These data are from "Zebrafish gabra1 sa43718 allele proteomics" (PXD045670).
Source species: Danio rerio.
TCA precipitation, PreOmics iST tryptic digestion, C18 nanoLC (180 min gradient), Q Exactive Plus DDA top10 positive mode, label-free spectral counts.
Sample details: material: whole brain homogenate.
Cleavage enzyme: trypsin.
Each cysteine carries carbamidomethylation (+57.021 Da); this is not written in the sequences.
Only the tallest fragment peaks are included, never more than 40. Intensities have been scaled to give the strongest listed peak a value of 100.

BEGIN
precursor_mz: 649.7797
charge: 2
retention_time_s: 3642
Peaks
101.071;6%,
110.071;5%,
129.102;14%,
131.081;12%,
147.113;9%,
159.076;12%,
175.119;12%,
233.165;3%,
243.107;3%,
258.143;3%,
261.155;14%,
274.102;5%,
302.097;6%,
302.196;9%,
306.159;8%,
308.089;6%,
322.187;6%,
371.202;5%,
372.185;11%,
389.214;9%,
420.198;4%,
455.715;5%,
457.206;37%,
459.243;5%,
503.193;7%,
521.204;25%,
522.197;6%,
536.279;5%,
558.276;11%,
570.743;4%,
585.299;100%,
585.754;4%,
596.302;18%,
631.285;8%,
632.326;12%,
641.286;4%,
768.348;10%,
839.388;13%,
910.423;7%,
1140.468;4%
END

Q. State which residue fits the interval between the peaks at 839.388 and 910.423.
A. They sit 71.035 apart, and that matches alanine (A) (residue mass 71.037).

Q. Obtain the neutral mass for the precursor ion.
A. First m/z − 1.00728, then × 2: 1297.545 Da.

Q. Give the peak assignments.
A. 175.119 = y_1 +R; 322.187 = y_2 +F; 459.243 = y_3 +H; 596.302 = y_4 +H; 768.348 = y_6 +GD; 839.388 = y_7 +A; 420.198 = y_7^2; 910.423 = y_8 +A; 455.715 = y_8^2; 1140.468 = y_10 +DD; 570.743 = y_10^2; 159.076 = b_2 +SA; 274.102 = b_3 +D; 131.081 = a_2; 302.097 = internal ADD; 110.071 = Imm-H

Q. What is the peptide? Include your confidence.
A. SADDAAGDHHFR
Est. probability: 0.99